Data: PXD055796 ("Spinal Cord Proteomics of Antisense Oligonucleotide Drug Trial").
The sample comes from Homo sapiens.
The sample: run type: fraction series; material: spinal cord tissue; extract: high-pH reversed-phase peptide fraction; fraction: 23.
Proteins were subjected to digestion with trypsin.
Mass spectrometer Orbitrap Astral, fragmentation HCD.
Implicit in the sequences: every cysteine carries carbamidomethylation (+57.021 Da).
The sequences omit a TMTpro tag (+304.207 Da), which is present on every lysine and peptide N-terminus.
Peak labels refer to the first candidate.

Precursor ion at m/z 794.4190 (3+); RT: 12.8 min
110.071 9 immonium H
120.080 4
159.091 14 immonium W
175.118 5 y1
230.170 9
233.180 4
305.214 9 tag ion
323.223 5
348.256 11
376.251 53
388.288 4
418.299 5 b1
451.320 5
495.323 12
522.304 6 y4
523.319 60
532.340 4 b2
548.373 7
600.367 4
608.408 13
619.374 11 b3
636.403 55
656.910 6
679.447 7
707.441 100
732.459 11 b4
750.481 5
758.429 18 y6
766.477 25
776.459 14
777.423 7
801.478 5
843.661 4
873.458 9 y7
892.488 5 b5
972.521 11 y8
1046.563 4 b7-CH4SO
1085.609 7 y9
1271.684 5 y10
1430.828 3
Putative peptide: LNSLCM(+15.99)AWLVDHVYAIR
Chance of being right: 99%
Elemental formula: C101[13C]7H170N26[15N]2O28S2 | Monoisotopic mass: 2380.2356 Da | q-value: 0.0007 | Measured neutral mass: 2380.235 Da | Residues whose order the peaks leave open: M6-A7, H12-V13, Y14-I16